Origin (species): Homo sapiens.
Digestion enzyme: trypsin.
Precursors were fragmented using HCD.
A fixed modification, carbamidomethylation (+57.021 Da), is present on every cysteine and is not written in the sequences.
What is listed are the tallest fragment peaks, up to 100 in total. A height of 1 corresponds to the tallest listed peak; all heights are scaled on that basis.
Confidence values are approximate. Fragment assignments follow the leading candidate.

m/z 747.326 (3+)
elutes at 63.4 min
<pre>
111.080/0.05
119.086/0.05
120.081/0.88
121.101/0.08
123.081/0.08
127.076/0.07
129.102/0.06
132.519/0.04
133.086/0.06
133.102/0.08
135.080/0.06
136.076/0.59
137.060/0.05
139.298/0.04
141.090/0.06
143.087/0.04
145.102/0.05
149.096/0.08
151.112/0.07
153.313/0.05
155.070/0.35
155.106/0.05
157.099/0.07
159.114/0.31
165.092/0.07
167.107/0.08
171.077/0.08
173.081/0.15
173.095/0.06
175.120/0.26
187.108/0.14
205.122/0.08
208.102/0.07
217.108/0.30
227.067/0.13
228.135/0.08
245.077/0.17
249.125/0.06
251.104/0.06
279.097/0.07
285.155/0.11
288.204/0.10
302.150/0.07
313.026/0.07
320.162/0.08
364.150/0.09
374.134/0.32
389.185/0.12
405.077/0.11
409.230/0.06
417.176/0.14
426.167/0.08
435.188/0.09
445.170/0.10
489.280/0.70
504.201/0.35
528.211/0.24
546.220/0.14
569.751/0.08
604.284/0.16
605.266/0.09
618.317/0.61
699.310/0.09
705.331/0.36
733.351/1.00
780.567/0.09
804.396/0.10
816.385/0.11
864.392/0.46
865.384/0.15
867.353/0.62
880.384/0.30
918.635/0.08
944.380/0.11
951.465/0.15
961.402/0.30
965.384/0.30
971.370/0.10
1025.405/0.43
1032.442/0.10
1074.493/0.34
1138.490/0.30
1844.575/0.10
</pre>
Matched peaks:
F immonium: 120.081
Y immonium: 136.076
y1: 175.120
b2-18: 227.067
int. NL: 228.135
b2: 245.077
int. TF: 249.125
int. DY-28: 251.104
int. DY: 279.097
y2: 288.204
int. FAT-18: 302.150
int. FAT: 320.162
a3: 364.150
b3-18: 374.134
int. FDY: 426.167
int. DFAT: 435.188
b4-18: 445.170
y4: 489.280
y8-17(2+): 504.201
b5-18: 546.220
y5: 618.317
y6: 733.351
y7: 864.392
y14-17(2+): 880.384
Proposed peptide: EDFATFDYILCMDESNLR as its M+1 isotope
Reliability: 0.90
Could also be: -
Theoretical neutral mass: 2237.9609 Da
Intensity explained: 46%
Backbone bonds with an ion: 7 of 17
Protein: Low molecular weight phosphotyrosine protein phosphatase (ACP1, P24666)
Position in protein: 81-98
Stretches of unproven order: E1-D2, F3-C11, S15-N16